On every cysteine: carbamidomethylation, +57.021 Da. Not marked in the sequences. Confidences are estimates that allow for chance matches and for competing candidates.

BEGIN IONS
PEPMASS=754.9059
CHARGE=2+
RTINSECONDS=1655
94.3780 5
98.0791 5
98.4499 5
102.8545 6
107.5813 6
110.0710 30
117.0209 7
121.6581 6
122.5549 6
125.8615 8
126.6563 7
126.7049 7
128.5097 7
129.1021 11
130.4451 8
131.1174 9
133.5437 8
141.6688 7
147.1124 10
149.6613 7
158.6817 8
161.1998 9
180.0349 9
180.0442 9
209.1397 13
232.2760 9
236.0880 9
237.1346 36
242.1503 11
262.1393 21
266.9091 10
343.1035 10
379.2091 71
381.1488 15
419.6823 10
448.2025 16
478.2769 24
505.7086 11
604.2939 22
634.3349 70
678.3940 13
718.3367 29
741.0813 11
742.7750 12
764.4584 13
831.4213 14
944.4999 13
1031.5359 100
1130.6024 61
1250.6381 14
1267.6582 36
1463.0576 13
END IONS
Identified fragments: 147.1124 [y1]; 262.1393 [y2]; 448.2025 [y4]; 604.2939 [y5]; 718.3367 [y6]; 831.4213 [y7]; 944.4999 [y8]; 1031.5359 [y9]; 1130.6024 [y10]; 1267.6582 [y11]; 634.3349 [y11++]; 242.1503 [b2]; 379.2091 [b3]; 478.2769 [b4]; 678.3940 [b6]; 129.1021 [y1-H2O]; 1250.6381 [y11-NH3]; 209.1397 [HV-CO internal]; 237.1346 [HV internal]; 110.0710 [imm H]
Putative peptide: IQHVSLINK[+27.9949]ADDK
Estimated probability: 0.90
Modified residues: formylation on K9 | Chemical formula: C65H109N19O22 | Cleavages seen: 10 of 12 | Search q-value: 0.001 | Observed mass: 1507.797 Da | Order taken from the database: I1-Q2, A10-D11

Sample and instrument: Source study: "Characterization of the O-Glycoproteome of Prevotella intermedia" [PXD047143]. Source species: Prevotella intermedia ATCC 25611 = DSM 20706. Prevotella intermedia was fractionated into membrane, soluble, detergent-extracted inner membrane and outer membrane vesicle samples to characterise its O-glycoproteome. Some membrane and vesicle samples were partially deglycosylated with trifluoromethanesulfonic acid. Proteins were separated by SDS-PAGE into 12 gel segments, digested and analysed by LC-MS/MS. Sample conditions: strain: ATCC 25611. Cleaved with trypsin. The experiment used Orbitrap Fusion Lumos as its mass spectrometer.